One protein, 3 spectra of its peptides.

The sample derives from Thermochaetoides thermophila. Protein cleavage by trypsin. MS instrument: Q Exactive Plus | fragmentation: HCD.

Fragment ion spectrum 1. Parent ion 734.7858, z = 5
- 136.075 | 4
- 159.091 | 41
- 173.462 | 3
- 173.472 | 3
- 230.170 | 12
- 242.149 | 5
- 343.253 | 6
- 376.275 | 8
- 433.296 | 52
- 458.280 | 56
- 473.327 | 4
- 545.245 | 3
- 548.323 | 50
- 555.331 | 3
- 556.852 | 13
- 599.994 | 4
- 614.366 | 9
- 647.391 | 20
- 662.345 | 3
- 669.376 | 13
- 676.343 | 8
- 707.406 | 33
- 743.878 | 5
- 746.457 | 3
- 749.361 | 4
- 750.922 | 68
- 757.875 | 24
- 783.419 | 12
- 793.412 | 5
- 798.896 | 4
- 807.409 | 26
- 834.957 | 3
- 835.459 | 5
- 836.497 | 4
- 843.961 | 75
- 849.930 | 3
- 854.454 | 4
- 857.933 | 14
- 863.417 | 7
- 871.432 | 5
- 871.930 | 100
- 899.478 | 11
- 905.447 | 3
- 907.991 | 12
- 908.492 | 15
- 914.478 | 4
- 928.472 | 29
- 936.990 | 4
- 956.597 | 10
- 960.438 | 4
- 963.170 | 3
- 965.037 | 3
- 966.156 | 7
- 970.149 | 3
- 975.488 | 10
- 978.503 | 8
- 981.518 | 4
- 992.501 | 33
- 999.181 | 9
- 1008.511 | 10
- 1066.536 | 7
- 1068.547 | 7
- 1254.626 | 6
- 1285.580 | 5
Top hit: [+229.1629]-LDPNNPADREYVELQWSWDRPLVVDGK[+229.1629]
How sure: 0.99
Not ruled out: none
Explained peaks: 136.075 (Y immonium), 159.091 (W immonium), 230.170 (cleaved tag), 242.149 (int. LQ), 343.253 (b1), 376.275 (y1), 433.296 (y2), 458.280 (b2), 545.245 (int. SWDR), 548.323 (y3), 555.331 (b3), 556.852 (y8++), 614.366 (y9++), 647.391 (y4), 669.376 (b4), 676.343 (b10++), 707.406 (y10++), 746.457 (y5), 749.361 (b11-NH3++), 750.922 (y11++), 757.875 (b11++), 783.419 (b5), 798.896 (b12-NH3++), 807.409 (b12++), 834.957 (y12-H2O++), 835.459 (y12-H2O++ 13C), 843.961 (y12++), 863.417 (b13-NH3++), 871.930 (b13++), 899.478 (y13-NH3++), 905.447 (b20+++), 907.991 (y13++), 908.492 (y13++ 13C), 928.472 (b14++), 956.597 (y7), 963.170 (y22+++), 975.488 (b22+++), 992.501 (b15++), 1008.511 (b23+++), 1066.536 (b8)

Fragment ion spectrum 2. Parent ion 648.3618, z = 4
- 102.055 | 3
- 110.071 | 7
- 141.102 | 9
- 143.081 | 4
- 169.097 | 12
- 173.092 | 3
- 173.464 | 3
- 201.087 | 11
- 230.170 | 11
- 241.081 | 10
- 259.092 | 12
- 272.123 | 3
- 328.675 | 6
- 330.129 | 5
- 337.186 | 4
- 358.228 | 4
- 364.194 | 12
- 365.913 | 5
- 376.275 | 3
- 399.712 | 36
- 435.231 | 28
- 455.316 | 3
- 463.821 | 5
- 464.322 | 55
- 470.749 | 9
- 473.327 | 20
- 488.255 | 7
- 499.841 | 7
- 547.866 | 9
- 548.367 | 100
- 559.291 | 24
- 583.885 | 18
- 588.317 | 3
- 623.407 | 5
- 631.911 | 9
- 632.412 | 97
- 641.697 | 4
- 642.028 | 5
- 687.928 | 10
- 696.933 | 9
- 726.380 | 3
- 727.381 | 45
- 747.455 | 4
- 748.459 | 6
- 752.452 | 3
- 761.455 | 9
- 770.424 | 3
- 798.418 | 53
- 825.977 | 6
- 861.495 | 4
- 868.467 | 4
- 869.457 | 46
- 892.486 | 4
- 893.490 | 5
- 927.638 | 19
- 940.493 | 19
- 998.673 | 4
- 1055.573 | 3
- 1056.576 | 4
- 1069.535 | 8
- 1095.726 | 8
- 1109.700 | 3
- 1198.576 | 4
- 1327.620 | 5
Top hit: [+229.1629]-EEAPAAAAEEEPAPAPK[+229.1629]PK[+229.1629]
How sure: 0.99
Not ruled out: none
Explained peaks: 102.055 (E immonium), 141.102 (int. AP-CO), 143.081 (int. AA), 169.097 (int. AP), 173.092 (int. EA-CO), 201.087 (int. EA), 230.170 (cleaved tag), 241.081 (int. EE-H2O), 259.092 (int. EE), 272.123 (int. AAE), 330.129 (int. AEE), 337.186 (int. PAPA), 365.913 (y6+++), 376.275 (y1), 455.316 (y2-H2O), 464.322 (y4++), 473.327 (y2), 488.255 (b2), 499.841 (y5++), 548.367 (y6++), 559.291 (b3), 583.885 (y7++), 623.407 (int. PAPK[+229.1629]), 632.412 (y8++), 687.928 (y9-H2O++), 696.933 (y9++), 727.381 (b5), 752.452 (y10-H2O++), 761.455 (y10++), 770.424 (a6), 798.418 (b6), 825.977 (y11++), 861.495 (y12++), 869.457 (b7), 927.638 (y4), 940.493 (b8), 998.673 (y5), 1069.535 (b9), 1095.726 (y6), 1198.576 (b10), 1327.620 (b11)

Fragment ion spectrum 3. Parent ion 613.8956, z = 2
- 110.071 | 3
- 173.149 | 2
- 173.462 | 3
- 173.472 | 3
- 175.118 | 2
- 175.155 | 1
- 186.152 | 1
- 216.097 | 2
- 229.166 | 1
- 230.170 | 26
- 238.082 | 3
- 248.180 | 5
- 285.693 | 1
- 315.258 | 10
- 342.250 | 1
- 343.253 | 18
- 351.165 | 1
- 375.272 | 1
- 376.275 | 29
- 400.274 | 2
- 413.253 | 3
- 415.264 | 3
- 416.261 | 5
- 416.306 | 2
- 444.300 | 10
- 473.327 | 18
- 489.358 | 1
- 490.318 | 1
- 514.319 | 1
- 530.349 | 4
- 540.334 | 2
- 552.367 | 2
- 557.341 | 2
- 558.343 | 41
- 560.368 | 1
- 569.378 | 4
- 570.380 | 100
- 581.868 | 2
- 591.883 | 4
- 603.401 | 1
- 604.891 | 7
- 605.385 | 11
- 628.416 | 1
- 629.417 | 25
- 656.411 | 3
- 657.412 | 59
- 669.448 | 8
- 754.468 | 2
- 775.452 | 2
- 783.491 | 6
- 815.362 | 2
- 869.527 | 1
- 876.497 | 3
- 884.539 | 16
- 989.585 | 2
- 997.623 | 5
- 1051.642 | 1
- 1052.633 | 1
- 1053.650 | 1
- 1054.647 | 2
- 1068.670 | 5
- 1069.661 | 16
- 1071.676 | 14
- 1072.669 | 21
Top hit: [+229.1629]-LTNVPPK[+229.1629]
How sure: 0.99
Not ruled out: none
Explained peaks: 216.097 (int. TN), 230.170 (cleaved tag), 315.258 (a1), 343.253 (b1), 376.275 (y1), 416.306 (a2), 444.300 (b2), 473.327 (y2), 530.349 (a3), 540.334 (b3-H2O), 552.367 (y3-H2O), 558.343 (b3), 570.380 (y3), 604.891 (prec-H2O++), 605.385 (prec-NH3++), 629.417 (a4), 657.412 (b4), 669.448 (y4), 754.468 (b5), 783.491 (y5), 884.539 (y6)

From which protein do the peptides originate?
Elongation factor 1-gamma-like protein (CTHT_0067860, G0SGX0, Chaetomium thermophilum).

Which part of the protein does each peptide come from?
LTNVPPK (213-219), EEAPAAAAEEEPAPAPKPK (236-254), LDPNNPADREYVELQWSWDRPLVVDGK (376-402).

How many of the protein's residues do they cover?
Together they cover 53 out of 413 residues (13%).